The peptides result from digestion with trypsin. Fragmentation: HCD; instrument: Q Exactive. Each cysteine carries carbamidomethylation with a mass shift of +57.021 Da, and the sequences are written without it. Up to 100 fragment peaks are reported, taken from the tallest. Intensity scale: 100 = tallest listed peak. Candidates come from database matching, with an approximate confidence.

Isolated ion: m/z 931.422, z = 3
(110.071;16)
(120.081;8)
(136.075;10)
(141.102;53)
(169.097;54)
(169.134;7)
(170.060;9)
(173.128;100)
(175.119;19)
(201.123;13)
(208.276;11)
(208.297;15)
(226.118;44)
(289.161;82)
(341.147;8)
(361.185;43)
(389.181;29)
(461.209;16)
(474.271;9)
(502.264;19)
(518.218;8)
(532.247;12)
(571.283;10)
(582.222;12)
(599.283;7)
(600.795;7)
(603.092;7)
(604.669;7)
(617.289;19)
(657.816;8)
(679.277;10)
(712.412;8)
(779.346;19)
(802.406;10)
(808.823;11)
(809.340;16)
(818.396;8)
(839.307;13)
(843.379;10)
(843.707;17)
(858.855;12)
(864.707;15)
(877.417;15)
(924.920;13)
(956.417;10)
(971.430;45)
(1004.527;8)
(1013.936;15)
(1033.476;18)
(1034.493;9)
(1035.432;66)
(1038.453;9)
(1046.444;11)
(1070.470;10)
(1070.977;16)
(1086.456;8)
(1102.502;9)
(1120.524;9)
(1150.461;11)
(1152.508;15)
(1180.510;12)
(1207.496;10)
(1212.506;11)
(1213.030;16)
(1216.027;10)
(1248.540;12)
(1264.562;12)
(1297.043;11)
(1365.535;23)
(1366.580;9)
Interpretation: SLPAGYLDM(+15.99)IVGGHSQDPVCM(+15.99)AGDNR
Confidence: 99%
Modified residues: oxidation on M9 and oxidation on M21
Explained intensity: 50%
Cleavages seen: 12 of 25
Order taken from the database: S1-L2, P3-A4, G5-V11, G12-H14, S15-Q16, P18-V19, G23-D24
Assigned peaks: y1 175.12; y2 289.16; y4 461.21; y5 532.25; y6 679.28; y7 839.31; y9 1035.43; y9²⁺ 518.22; y10 1150.46; y12 1365.54; y15²⁺ 808.82; y22²⁺ 1212.51; y24³⁺ 864.71; b2 201.12; y9-CH4SO 971.43; y10-CH4SO 1086.46; b6-H2O 571.28; a2 173.13; internal PAG 226.12; internal QDP 341.15; internal PAGY 389.18; internal PAGYL 502.26; internal PAGYLD 617.29; imm. H 110.07; imm. Y 136.08